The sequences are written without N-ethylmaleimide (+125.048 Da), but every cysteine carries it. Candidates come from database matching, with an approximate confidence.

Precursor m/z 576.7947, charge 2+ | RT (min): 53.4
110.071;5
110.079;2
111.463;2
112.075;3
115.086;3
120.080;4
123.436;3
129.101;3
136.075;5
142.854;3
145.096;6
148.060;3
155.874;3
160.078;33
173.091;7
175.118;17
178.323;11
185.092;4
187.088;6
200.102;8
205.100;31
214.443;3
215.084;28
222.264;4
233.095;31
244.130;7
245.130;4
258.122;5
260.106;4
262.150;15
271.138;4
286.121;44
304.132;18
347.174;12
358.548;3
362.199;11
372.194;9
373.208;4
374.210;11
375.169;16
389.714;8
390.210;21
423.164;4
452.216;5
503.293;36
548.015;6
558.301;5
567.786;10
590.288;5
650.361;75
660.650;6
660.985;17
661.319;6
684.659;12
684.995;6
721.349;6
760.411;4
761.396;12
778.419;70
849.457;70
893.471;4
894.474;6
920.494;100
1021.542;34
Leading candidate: MTAAQFLQSR
How sure: 99%
Modifications: none; Calculated mass: 1151.5757 Da; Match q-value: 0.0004; Precursor neutral mass: 1151.575 Da
Assignments:
920.494	y8
650.361	y5
778.419	y6
849.457	y7
286.121	b3-18
503.293	y4
1021.542	y9
233.095	b2
205.100	a2
215.084	b2-18
390.210	y3
304.132	b3
175.118	y1
375.169	b4
262.150	y2
761.396	y6-17
347.174	a4
567.786	parent-18^2
372.194	y3-18
389.714	y6^2
200.102	AQ internal
244.130	TAA internal
173.091	TA internal
145.096	TA-28 internal
271.138	AAQ internal
760.411	y6-18
120.080	F immonium

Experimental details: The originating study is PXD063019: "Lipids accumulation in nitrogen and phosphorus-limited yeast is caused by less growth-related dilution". Species listed for the study: Yarrowia lipolytica and Rhodotorula toruloides. Conditions of this sample: strain: IFO0880; material: cells; method: label-free data-dependent acquisition, Orbitrap Fusion Lumos. Enzymatic digestion was performed using trypsin. Fragmentation type: HCD.